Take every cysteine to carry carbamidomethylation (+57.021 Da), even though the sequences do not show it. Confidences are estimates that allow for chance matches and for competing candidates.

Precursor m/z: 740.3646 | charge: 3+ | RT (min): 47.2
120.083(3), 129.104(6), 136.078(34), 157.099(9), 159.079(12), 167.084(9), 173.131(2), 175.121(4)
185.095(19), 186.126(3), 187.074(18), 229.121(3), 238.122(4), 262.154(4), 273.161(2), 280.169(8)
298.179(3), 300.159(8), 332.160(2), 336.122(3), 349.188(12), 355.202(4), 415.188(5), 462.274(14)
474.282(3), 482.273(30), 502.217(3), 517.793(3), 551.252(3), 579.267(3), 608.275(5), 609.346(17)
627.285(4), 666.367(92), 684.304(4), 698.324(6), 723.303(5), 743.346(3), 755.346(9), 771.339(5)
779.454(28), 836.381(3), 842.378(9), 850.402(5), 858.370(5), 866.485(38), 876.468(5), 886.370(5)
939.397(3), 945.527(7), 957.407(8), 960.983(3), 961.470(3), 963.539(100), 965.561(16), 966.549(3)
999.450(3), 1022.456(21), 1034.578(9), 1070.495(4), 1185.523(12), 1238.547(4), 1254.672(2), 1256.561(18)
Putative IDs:
1. DALDSGKYN[+0.9840]GYAPSIGFLSSR (prob. 99%)
PTMs: deamidation on N9 | Source protein: Tyrosine aminotransferase (TAT, P17735) | Location: 99-119 | Taxon: Homo sapiens | Stretches of unproven order: D1-A2, G6-Y8
Peak annotations:
mz,ion
963.539,y9
666.367,y6
866.485,y8
136.078,Y immonium
482.273,y9++
779.454,y7
1022.456,b10
185.095,internal PS
1256.561,b12
187.074,b2
609.346,y5
462.274,y4
349.188,y3
1185.523,b11
159.079,a2
1034.578,y10
167.084,internal PS-H2O
157.099,internal PS-CO
280.169,internal PSI-H2O
300.159,b3
945.527,y9-H2O
415.188,b4
850.402,b8
1238.547,b12-H2O
175.121,y1
262.154,y2
355.202,internal PSIG
298.179,internal PSI
336.122,internal YN[+0.9840]G
120.083,F immonium
517.793,y10++
186.126,internal GK
502.217,b5
229.121,internal LD
1254.672,y12
332.160,y3-NH3
273.161,internal SGK

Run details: Material from Homo sapiens was analysed. Enzyme used for proteolysis: trypsin. Precursor fragmentation: HCD.